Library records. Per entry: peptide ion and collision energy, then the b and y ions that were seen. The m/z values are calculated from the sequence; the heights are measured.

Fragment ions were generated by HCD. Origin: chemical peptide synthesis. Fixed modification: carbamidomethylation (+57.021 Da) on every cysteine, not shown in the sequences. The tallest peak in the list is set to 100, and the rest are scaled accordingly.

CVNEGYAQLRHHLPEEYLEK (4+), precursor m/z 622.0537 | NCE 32
147.113 25 y1+
260.106 39 b2+
276.155 11 y2+
374.149 11 b3+
389.239 8 y3+
454.224 51 y7++
489.230 14 b12+++
526.925 7 b13+++
552.303 9 y4+
579.295 9 y9++
596.282 5 b10++
661.674 14 y16+++
664.812 17 b11++
681.345 11 y5+
704.688 10 y17+++
733.341 26 b12++
737.353 16 b18+++
742.703 52 y18+++
810.388 12 y6+
838.410 6 b14++
846.447 6 y13++
881.965 21 y14++
907.441 100 y7+
963.497 7 y15++
992.008 28 y16++
1020.525 11 y8+
1191.557 5 b10+

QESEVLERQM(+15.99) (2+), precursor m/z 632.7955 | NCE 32
166.053 8 y1+
258.108 21 b2+
294.112 3 y2+
345.140 6 b3+
346.673 1 y5++
450.213 25 y3+
474.183 5 b4+
550.273 5 b9++
573.251 2 b5+
579.255 52 y4+
692.340 100 y5+
791.408 47 y6+
920.451 15 y7+
971.479 4 b8+
1007.483 59 y8+
1099.538 1 b9+
1136.525 7 y9+

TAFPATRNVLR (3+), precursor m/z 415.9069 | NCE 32
173.092 19 b2+
175.119 19 y1+
288.203 1 y2+
379.735 3 y6++
387.271 1 y3+
415.254 23 y7++
463.780 100 y8++
501.314 3 y4+
537.314 70 y9++
572.833 26 y10++
758.463 1 y6+
829.500 1 y7+

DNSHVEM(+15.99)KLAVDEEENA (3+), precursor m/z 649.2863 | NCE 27
204.098 54 y2+
230.077 12 b2+
333.140 5 y3+
454.168 16 b4+
479.208 6 b8++
535.750 24 b9++
553.237 24 b5+
571.269 36 b10++
620.803 60 b11++
678.317 69 b12++
682.279 20 b6+
742.838 77 b13++
807.359 100 b14++
829.315 20 b7+
871.881 75 b15++
928.902 19 b16++
1070.494 7 b9+
1141.531 7 b10+
1240.599 10 b11+

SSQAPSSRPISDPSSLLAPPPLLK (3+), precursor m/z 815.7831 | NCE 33
147.113 2 y1+
175.071 2 b2+
260.197 3 y2+
284.197 1 y5++
303.130 14 b3+
332.723 6 y6++
373.281 1 y3+
374.167 22 b4+
470.334 9 y4+
471.220 1 b5+
558.252 1 b6+
567.386 29 y5+
607.294 1 b12++
616.884 1 y12++
655.820 2 b13++
664.439 100 y6+
699.336 1 b14++
735.476 29 y7+
742.852 3 b15++
799.394 3 b16++
801.385 3 b8+
848.560 10 y8+
855.936 2 b17++
891.455 1 b18++
961.644 2 y9+
988.065 1 y19++
1011.522 3 b10+
1036.591 21 y20++
1048.677 2 y10+
1072.110 4 y21++
1098.554 2 b11+
1135.708 1 y11+
1213.581 11 b12+
1232.761 3 y12+
1397.666 1 b14+
1484.698 1 b15+
1597.782 1 b16+